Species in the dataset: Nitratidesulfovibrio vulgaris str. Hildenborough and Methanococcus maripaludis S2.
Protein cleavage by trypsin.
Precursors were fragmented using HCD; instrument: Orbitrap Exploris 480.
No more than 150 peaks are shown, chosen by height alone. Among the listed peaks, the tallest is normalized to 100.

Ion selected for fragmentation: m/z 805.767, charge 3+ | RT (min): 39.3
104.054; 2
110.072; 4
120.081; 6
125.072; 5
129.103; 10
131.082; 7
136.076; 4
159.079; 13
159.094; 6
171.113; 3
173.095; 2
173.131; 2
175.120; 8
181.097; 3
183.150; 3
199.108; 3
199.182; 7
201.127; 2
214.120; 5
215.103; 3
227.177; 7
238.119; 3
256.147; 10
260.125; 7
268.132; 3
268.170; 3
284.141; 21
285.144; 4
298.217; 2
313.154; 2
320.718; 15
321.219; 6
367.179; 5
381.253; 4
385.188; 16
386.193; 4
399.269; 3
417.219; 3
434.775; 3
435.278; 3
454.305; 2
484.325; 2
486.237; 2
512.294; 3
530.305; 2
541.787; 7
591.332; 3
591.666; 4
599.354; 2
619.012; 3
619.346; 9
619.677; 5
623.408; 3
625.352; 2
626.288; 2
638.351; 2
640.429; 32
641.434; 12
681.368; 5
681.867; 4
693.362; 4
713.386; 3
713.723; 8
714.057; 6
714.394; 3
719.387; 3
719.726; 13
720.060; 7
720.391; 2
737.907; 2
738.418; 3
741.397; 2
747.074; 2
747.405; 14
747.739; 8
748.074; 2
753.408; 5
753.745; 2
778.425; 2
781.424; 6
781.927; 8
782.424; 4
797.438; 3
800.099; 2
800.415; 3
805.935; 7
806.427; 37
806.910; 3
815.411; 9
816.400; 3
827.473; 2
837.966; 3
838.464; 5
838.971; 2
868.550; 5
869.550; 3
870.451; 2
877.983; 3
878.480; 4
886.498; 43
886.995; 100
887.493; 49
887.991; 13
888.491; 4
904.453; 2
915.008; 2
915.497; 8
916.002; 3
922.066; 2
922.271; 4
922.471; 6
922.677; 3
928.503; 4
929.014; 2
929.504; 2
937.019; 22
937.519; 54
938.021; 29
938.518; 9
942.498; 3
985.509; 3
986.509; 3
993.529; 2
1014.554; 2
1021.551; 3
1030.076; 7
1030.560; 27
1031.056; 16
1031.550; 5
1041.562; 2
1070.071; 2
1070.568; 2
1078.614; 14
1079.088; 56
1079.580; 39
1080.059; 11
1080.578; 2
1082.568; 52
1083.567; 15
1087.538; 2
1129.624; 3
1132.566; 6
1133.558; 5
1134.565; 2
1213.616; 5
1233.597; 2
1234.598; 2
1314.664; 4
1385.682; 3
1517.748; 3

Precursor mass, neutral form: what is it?
That works out to 2414.279 Da: (m/z − 1.00728) × 3.

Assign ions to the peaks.
131.082 -> a2 | 136.076 -> imm Y | 159.079 -> b2 | 159.094 -> imm W | 175.120 -> y1 | 260.125 -> b3 | 320.718 -> y5++ | 321.219 -> y5++ iso1 | 367.179 -> internal TPW-H2O | 385.188 -> internal TPW | 386.193 -> internal TPW iso1 | 434.775 -> y7++ | 435.278 -> y7++ iso1 | 486.237 -> internal TPWT | 623.408 -> y5-NH3 | 626.288 -> b6-H2O | 640.429 -> y5 | 641.434 -> y5 iso1 | 681.368 -> y12++ | 681.867 -> y12++ iso1 | 719.387 -> y19+++ | 737.907 -> y13++ | 781.424 -> y14++ | 781.927 -> y14++ iso1 | 782.424 -> y14++ iso2 | 800.099 -> precursor-NH3+++ | 837.966 -> y15++ | 838.464 -> y15++ iso1 | 838.971 -> y15++ iso2 | 868.550 -> y7 | 869.550 -> y7 iso1 | 877.983 -> y16-NH3++ | 878.480 -> y16-NH3++ iso1 | 886.498 -> y16++ | 928.503 -> y17-NH3++ | 937.019 -> y17++ | 1021.551 -> y18-NH3++ | 1070.071 -> y19-NH3++ | 1070.568 -> y19-NH3++ iso1

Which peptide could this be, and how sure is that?
SATPWTPLSISYGADLDPVIRR
Assignment confidence: 0.99